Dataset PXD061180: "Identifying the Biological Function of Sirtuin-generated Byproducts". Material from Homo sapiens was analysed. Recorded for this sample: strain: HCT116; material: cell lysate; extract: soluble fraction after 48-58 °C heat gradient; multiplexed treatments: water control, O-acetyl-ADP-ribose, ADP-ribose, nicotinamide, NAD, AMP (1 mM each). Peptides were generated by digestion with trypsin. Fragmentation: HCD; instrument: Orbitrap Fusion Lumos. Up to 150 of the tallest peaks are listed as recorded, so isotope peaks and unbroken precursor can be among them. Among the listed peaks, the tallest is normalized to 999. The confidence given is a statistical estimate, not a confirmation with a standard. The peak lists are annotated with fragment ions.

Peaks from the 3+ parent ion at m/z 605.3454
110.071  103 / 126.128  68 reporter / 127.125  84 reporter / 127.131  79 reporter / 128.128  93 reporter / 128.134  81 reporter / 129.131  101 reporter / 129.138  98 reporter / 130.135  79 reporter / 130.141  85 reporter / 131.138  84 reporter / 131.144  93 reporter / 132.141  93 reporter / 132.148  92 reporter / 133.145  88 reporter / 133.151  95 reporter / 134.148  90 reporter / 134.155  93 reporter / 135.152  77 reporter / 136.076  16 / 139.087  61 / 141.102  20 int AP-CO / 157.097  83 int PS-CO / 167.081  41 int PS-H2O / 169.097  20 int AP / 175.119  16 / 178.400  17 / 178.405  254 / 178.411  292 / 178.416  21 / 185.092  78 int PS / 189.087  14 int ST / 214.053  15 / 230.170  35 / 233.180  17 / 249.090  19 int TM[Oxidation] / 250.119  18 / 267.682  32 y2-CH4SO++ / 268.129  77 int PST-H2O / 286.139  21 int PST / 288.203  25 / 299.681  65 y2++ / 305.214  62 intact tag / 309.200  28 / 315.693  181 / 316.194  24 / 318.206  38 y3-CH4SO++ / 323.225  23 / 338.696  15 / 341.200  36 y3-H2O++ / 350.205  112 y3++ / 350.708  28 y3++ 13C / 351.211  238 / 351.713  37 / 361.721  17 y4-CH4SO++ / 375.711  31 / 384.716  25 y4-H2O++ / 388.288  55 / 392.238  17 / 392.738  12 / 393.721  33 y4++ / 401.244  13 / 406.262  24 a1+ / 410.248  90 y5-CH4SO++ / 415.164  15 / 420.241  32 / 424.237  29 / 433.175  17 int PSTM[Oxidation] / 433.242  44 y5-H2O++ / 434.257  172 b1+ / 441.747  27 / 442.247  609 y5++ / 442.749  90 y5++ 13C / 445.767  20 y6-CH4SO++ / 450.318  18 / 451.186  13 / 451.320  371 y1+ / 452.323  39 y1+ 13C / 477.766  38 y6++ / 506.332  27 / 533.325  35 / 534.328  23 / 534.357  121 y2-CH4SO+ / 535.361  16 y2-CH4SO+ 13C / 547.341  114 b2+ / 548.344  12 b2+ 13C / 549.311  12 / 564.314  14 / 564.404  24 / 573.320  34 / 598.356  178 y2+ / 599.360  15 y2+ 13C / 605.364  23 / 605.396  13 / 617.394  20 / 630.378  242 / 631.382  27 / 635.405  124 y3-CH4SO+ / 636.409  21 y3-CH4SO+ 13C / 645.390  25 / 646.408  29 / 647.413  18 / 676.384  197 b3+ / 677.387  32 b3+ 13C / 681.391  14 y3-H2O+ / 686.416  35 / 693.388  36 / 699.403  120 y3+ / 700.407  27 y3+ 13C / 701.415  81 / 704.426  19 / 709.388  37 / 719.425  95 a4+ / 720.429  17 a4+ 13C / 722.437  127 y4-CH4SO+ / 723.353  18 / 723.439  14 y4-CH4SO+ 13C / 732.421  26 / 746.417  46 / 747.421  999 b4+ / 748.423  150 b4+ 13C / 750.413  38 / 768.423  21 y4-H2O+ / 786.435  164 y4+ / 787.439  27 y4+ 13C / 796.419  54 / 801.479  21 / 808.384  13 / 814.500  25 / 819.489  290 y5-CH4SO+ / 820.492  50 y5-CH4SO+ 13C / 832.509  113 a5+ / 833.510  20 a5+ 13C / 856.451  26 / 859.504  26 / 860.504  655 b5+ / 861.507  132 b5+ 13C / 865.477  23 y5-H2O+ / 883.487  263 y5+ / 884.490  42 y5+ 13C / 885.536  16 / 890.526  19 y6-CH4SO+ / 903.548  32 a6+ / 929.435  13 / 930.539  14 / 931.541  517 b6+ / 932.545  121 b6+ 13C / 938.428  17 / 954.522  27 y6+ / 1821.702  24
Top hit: [TMTpro]-EIT[Formyl]ALAPSTM[Oxidation]K[TMTpro] (highly likely, 90%)
Modified residues: a TMTpro tag on the N-terminus, formylation on T3, oxidation on M10 and a TMTpro tag on K11 | Chemical formula: C67[13C]14H138N14[15N]4O25S | Calculated mass: 1813.0152 Da | Mass error: -0.5 ppm | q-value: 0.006 | Measured neutral mass: 1813.014 Da